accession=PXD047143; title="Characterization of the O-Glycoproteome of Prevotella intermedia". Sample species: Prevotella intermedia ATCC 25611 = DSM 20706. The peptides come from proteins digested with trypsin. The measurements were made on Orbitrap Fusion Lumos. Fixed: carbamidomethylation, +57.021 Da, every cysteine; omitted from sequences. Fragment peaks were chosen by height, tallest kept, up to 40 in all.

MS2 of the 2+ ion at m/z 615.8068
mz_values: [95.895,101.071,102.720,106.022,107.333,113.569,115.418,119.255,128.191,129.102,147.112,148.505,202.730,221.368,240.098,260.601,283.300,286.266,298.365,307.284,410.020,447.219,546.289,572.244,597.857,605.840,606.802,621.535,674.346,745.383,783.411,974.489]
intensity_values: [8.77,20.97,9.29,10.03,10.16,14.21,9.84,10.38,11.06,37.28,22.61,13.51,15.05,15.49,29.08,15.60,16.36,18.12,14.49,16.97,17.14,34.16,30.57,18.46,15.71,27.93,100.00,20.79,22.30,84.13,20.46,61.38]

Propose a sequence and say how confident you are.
{"QQTQAQVDNAK": "99%"}

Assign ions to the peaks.
147.112 -> y1 | 447.219 -> y4 | 546.289 -> y5 | 674.346 -> y6 | 745.383 -> y7 | 974.489 -> y9 | 129.102 -> y1-H2O | 240.098 -> b2-NH3 | 101.071 -> a1 | 606.802 -> p-H2O²⁺

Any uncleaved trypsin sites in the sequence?
Missed cleavages: none.

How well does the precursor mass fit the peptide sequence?
The error is -0.8 ppm, given a calculated m/z of 615.8073.

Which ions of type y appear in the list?
y1, y4, y5, y6, y7 and y9.